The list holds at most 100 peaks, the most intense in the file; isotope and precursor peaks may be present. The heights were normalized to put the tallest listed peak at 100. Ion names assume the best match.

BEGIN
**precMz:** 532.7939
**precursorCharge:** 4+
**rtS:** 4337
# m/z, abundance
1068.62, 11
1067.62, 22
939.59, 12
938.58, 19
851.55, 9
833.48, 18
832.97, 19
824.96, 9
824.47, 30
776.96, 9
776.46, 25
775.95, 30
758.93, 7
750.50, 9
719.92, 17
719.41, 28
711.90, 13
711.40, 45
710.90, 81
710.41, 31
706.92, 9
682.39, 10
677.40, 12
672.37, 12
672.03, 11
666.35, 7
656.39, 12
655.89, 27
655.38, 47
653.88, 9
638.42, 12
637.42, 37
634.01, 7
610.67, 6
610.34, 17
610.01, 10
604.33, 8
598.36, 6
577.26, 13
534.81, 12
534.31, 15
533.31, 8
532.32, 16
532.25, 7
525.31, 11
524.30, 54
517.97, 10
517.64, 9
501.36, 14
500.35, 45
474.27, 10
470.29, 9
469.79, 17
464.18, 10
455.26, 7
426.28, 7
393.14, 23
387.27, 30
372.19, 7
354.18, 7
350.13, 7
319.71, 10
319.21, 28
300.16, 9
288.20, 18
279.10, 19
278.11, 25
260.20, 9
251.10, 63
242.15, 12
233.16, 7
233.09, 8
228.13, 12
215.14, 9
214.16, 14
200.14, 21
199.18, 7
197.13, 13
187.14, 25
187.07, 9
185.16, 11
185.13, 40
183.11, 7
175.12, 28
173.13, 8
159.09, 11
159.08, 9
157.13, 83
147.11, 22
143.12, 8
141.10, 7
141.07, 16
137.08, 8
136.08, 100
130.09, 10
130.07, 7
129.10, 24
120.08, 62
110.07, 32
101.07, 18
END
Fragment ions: y1 +R 175.12; y2 +L 288.20; y3 +V 387.27; y4 +L 500.35; y5 +H 637.42; y5(2+) 319.21; y6 +L 750.50; y7 +T 851.55; y7(2+) 426.28; y8 +S 938.58; y8(2+) 469.79; y9 +E 1067.62; y10(2+) +K[+114.0429] 655.38; y11(2+) +Q 719.41; y12(2+) +I 775.95; y12(3+) 517.64; y14(3+) +YD 610.34; b2 +LA 185.13; b3 +D 300.16; y11-H2O(2+) 710.41; y11-NH3(2+) 710.90; y13-H2O(2+) 824.47; a2 157.13; internal AD-CO 159.08; internal AD 187.07; internal TL-CO 187.14; internal TL-H2O 197.13; internal IQ-CO 214.16; internal TL 215.14; internal IQ 242.15; internal DY-CO 251.10; internal DY 279.10; internal ADY 350.13; internal K[+114.0429]E-H2O 354.18; internal K[+114.0429]E 372.19; Q immonium 101.07; H immonium 110.07; Y immonium 136.08; Y immonium iso1 137.08; y5(2+) iso1 319.71; y8(2+) iso1 470.29; y4 iso1 501.36; y12(3+) iso1 517.97; y14(3+) iso1 610.67; y5 iso1 638.42; y10(2+) iso1 655.89; y10(2+) iso2 656.39; y11-NH3(2+) iso1 711.40; y11-NH3(2+) iso2 711.90; y11(2+) iso1 719.92; y12(2+) iso1 776.46; y12(2+) iso2 776.96; y13-H2O(2+) iso1 824.96; y8 iso1 939.59; y9 iso1 1068.62
Top hit: LADYDIQK[+114.0429]ESTLHLVLR
Posterior probability: 99%
Other possibilities: nothing close
Theoretical neutral mass: 2127.1324 Da
Mass error: +6.6 ppm
Cleavages seen: 14 of 16
Precursor neutral mass: 2127.146 Da
Termini: one end was not made by the enzyme
Order taken from the database: L1-A2, Y4-D5

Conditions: Sample origin: Arabidopsis thaliana. Arabidopsis seedlings carrying inducible VND7-VP16-GR, vector control, and seiv6 or seiv9 suppressor mutants were treated with dexamethasone or DMSO for 6 h. Ubiquitinated peptides were enriched and profiled to see how VND7 induction changes ubiquitination and how seiv mutations disturb it. The sample: material: seedling; treatment: dexamethasone (DEX); dose: 10 uM; time: 6 h; medium: Murashige and Skoog medium; extract: ubiquitin remnant (K-ε-GG) peptide immunoprecipitation. Protease for the digest: trypsin. Run on Q Exactive Plus, fragmented with HCD.